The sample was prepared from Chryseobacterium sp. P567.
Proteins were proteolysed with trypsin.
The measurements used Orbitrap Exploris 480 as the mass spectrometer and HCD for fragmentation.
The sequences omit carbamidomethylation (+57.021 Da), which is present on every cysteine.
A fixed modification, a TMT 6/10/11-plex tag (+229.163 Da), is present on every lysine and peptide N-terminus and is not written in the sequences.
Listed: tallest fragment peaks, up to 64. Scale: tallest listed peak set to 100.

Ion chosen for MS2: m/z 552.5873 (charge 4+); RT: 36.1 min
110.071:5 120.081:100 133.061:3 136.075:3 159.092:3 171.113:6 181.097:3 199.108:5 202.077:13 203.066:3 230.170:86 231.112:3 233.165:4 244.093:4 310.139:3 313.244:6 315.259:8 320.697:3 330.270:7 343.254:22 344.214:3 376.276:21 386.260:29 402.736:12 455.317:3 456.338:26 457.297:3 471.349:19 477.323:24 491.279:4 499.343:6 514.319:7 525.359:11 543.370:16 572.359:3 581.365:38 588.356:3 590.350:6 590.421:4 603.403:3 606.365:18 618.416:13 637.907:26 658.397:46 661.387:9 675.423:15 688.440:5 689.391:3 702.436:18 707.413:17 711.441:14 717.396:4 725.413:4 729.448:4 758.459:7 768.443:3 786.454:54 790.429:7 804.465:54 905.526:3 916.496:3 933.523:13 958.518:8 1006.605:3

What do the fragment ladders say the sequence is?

The precursor has m/z 552.5873 and charge 4+, which gives a neutral mass of 2206.320 Da.

The y-ion series, read from the C-terminus, with a start of 19.018 (water plus a proton):
y1 376.276: +357.258 = K(+229.16)
y2 477.323: +101.047 = T
y3 606.365: +129.042 = E
y4 707.413: +101.048 = T
y5 804.465: +97.052 = P
Intact peptide (MH+) less the final y ion: 1402.86 = an unresolved gap

Reading the b ions from the N-terminus, with a proton (1.007) as the start:
b1 343.254: +342.247 = L/I with the terminal +229.16
b2 456.338: +113.084 = L/I
b3 543.370: +87.032 = S
b4 658.397: +115.027 = D
b5 786.454: +128.057 = Q
b6 933.523: +147.069 = F

Across the two ladders, b 933.523 to the complement of y 804.465: 470.35 = a gap (could be K(+229.16) + L/I, in either order)

Reading, N- to C-terminus: LLSDQF{470.35}PTETK (unresolved stretches are given as masses). Mass does not tell L from I, so L stands for either.

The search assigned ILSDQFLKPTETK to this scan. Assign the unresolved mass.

470.35 Da is LK[TMT6plex], whose residues add up to 470.342.
Its calculated mass is 2206.318 Da, and the precursor gives 2206.320.

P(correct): 99%
Peak labels: 120.081 imm F, 230.170 tag ion, 786.454 b5, 804.465 y5, 658.397 b4, 581.365 y6++, 456.338 b2, 637.907 y7++, 477.323 y2, 343.254 b1, 376.276 y1, 471.349 int. LK, 702.436 b8++, 606.365 y3, 707.413 y4, 543.370 b3, 711.441 y8++, 618.416 int. FLK, 933.523 b6, 402.736 y5++, 525.359 b3-H2O, 315.259 a1, 758.459 a5, 171.113 int. PT-CO, 199.108 int. PT, 244.093 int. DQ, 572.359 y6-H2O++, 916.496 b6-NH3, 588.356 y3-H2O, 203.066 int. SD, 905.526 a6, 181.097 int. PT-H2O, 455.317 int. KP, 768.443 b5-H2O